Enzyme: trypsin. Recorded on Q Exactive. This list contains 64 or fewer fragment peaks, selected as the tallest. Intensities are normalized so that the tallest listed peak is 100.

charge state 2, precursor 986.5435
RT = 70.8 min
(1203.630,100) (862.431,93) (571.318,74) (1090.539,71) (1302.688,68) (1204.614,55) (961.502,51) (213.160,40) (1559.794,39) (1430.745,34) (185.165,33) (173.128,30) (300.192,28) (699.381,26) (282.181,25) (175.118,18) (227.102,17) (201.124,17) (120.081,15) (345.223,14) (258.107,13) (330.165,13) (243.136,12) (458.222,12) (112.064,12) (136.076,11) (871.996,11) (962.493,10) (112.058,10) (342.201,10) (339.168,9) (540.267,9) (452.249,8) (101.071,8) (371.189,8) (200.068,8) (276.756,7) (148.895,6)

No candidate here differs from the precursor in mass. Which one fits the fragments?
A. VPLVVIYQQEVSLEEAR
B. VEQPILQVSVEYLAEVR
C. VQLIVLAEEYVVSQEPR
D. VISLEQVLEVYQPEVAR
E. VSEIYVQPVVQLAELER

D = VISLEQVLEVYQPEVAR. Match counts for b and y ions: 1 for A, 1 for B, 1 for C, 13 for D and 1 for E.

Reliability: 0.99
Ions assigned: 101.071 Imm-Q, 136.076 Imm-Y, 173.128 internal IS-CO, 175.118 y1, 185.165 a2, 201.124 internal IS, 213.160 b2, 227.102 internal PE, 258.107 internal EQ, 282.181 b3-H2O, 300.192 b3, 330.165 internal SLE, 342.201 internal VLE, 345.223 y3, 371.189 internal LEQ, 458.222 internal SLEQ, 571.318 y5, 699.381 y6, 862.431 y7, 961.502 y8, 1090.539 y9, 1203.630 y10, 1302.688 y11, 1430.745 y12, 1559.794 y13